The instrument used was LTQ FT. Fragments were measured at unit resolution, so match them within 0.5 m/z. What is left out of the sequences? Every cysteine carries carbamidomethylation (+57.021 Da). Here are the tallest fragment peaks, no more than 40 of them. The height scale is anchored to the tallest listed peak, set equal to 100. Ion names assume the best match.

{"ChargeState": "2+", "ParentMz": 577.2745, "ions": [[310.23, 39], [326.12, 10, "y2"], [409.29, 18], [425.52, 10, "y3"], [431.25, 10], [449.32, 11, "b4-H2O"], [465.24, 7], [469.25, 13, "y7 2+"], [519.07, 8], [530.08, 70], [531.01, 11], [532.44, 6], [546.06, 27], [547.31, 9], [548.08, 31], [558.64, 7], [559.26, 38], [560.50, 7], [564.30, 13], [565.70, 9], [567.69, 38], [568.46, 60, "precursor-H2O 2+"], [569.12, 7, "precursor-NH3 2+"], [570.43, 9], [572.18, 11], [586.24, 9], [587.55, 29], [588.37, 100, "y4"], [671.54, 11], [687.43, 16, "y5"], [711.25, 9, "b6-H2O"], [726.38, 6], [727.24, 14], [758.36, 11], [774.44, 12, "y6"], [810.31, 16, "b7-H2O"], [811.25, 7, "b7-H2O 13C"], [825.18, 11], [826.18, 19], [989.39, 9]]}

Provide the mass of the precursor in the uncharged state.
By the relation M = (m/z − 1.00728) × 2, M is 1152.534 Da.

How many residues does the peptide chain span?
Length: 9 residues.

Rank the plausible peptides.
ESYSVYVYK(ox)
ID confidence: secure, 99%
Competing matches: none

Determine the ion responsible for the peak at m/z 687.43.
Peak at m/z 687.43, assigned y5: the last 5 residues (VYVYK), charge 1+.

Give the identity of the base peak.
At m/z 588.37 the ion is y4, which denotes the last 4 residues (YVYK), charge 1+.

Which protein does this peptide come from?
Histone H2B type 1-D (H2BC5, P58876), residues 36 to 44 (shared; other genes: 8).

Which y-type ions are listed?
y2, y3, y4, y5, y6 and y7.